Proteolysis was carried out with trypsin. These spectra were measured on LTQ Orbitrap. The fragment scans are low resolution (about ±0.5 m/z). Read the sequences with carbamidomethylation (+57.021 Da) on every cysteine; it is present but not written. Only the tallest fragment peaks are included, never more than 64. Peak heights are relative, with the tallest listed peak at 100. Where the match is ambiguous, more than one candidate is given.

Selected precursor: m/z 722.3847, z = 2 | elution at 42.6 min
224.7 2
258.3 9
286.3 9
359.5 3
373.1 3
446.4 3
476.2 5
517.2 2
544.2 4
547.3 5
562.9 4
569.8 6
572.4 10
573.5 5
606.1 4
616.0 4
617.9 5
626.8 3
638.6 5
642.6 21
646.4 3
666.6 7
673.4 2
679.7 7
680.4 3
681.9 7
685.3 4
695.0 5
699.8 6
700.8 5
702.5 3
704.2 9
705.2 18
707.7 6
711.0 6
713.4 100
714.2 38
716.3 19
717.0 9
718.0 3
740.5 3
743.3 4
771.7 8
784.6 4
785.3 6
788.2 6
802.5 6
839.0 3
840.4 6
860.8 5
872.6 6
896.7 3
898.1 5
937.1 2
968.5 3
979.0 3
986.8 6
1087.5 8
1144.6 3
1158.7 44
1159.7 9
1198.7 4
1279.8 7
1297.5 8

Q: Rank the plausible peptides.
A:
#1 WVATNTEPWLVK (confidence 99%)

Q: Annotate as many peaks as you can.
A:
359.5	y_3
642.6	y_5
872.6	y_7
986.8	y_8
1158.7	y_10
286.3	b_2
572.4	b_5
673.4	b_6
802.5	b_7
1198.7	b_10
784.6	b_7-H2O
1279.8	b_11-H2O
258.3	a_2
713.4	precursor-H2O++
573.5	b_5 iso1
1159.7	y_10 iso1

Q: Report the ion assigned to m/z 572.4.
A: What appears at m/z 572.4 is b_5, namely the first 5 residues (WVATN), charge 1+.